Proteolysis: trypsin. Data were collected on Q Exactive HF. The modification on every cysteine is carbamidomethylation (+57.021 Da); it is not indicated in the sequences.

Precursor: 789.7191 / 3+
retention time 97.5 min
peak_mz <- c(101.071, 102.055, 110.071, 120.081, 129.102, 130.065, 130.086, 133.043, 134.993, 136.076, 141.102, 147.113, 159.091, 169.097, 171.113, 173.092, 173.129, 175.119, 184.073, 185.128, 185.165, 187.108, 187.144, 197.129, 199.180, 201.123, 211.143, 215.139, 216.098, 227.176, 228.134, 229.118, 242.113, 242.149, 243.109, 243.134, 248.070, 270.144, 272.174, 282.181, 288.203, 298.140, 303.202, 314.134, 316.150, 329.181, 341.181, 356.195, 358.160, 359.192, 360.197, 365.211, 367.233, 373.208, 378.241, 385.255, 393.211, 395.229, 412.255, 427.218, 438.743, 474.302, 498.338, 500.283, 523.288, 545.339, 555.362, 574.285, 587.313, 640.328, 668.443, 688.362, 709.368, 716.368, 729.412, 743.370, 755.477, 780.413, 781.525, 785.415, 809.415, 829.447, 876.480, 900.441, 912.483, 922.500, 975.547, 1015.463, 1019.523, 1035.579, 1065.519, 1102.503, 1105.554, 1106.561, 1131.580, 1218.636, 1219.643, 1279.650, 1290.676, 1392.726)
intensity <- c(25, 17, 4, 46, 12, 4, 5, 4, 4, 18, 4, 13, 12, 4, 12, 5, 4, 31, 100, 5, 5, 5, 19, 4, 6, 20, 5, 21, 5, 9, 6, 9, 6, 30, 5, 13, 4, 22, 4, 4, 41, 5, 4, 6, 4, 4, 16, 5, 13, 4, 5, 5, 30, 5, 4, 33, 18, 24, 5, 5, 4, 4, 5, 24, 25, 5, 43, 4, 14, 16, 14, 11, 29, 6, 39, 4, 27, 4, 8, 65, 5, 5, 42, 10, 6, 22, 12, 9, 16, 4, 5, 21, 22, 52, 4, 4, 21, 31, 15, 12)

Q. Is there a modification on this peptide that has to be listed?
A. Reportable modification: yes; cyclisation to pyroglutamate on the N-terminus.

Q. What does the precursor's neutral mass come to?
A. (m/z − 1.00728) × 3 = 2366.135 Da.

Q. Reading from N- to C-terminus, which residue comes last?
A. R = arginine.

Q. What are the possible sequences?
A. [Gln->pyro-Glu]-QGLLQWLDSLQSDDPTSPDLR
Confidence in the match: confident, 99%

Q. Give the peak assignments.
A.
785.415,y7
288.203,y2
175.119,y1
367.233,a4
709.368,b6
101.071,imm(Q)
523.288,b5
395.229,b4
500.283,y4
1102.503,y10
393.211,y7++
587.313,y5
159.091,imm(W)
688.362,y6
900.441,y8
1015.463,y9
314.134,internal DPT
298.140,internal LDS-H2O
412.255,internal GLLQ
316.150,internal LDS
329.181,internal SLQ